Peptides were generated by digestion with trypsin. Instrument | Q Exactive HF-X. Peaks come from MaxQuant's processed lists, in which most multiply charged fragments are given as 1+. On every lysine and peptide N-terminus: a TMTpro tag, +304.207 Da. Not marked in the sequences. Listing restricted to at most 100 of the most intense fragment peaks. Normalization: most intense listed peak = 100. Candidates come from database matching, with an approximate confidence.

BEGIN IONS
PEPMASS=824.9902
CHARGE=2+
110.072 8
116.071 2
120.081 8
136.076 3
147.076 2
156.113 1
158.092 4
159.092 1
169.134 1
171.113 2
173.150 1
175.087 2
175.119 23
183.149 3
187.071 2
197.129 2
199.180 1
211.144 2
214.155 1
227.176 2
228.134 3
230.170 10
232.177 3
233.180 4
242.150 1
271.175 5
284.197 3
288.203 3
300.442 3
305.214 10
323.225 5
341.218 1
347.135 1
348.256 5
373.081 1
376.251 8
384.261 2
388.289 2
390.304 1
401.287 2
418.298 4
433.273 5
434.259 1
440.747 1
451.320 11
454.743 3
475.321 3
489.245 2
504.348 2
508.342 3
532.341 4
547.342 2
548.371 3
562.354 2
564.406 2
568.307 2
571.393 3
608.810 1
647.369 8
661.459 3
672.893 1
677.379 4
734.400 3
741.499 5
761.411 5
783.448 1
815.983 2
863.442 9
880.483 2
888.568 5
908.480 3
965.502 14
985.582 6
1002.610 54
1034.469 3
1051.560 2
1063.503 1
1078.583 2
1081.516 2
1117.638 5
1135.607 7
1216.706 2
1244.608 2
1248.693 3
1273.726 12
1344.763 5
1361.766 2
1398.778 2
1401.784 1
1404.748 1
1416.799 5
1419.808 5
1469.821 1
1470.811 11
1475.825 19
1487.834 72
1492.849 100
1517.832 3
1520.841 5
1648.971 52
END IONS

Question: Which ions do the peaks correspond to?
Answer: 120.081 immonium F, 158.092 y1-NH3, 175.119 y1, 228.134 internal GLG, 271.175 y2-NH3, 284.197 internal LGL, 288.203 y2, 305.214 cleaved tag, 341.218 internal GLGL, 348.256 a1, 376.251 b1, 384.261 y3-NH3, 401.287 y3, 433.273 b2, 504.348 a3, 532.341 b3, 571.393 y5, 647.369 b4, 741.499 y7, 761.411 b5, 815.983 parent-H2O++, 880.483 a6, 888.568 y8, 908.480 b6, 965.502 b7, 985.582 y9-NH3, 1002.610 y9, 1078.583 b8, 1117.638 y10, 1135.607 b9, 1216.706 y11, 1248.693 b10, 1273.726 y12, 1361.766 b11, 1648.971 parent

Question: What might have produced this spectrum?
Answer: AGVDNFGLGLLLR 0.99

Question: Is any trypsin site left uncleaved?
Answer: The peptide contains none.

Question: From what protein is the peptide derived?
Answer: Succinyl-CoA:3-ketoacid coenzyme A transferase 1, mitochondrial (OXCT1, P55809), residues 92 to 104.

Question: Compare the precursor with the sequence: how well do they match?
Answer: theoretical_mz=824.9889; error=+1.6 ppm.

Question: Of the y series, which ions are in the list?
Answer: y1, y2, y3, y5, y7, y8, y9, y10, y11 and y12.